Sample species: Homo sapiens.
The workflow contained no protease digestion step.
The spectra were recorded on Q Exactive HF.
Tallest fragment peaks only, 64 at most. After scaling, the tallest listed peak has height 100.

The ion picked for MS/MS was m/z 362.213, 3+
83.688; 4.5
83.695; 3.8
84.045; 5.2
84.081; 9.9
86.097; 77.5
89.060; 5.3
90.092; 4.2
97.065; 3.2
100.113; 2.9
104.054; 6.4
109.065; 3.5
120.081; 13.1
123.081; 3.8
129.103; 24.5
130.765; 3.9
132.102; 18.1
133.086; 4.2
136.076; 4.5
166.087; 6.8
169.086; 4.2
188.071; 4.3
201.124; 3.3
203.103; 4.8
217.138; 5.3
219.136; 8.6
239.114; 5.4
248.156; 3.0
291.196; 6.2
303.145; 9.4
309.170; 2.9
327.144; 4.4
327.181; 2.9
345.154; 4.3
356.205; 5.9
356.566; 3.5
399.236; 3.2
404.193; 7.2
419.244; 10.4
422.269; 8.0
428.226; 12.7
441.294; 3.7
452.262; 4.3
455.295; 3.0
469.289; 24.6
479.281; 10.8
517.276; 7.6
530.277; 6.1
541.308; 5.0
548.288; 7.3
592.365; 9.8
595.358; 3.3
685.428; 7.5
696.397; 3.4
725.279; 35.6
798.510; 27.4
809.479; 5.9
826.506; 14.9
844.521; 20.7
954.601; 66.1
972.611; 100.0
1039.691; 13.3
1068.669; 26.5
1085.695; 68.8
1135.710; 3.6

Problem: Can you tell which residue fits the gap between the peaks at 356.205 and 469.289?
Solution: The residue mass of leucine or isoleucine (L/I) is 113.084, which matches the gap of 113.084.

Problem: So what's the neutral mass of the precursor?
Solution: Taking the proton mass 1.00728 off the m/z and then multiplying by 3 gives 1083.617 Da.

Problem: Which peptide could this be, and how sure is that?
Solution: QRALVITHF 0.99

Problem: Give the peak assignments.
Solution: L/I immonium 86.097, b4 469.289, F immonium 120.081, y2 303.145, y4 517.276, y3 404.193, y1 166.087, b3 356.205, Q-NH3 immonium 84.045, b4-NH3 452.262, a4 441.294

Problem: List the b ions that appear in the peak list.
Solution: b3 and b4.

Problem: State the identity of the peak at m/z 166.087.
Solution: mz=166.087; ion=y1; description=the last residue (F), charge 1+

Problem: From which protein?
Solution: RAS guanyl-releasing protein 2 (RASGRP2, Q7LDG7), residues 219 to 227.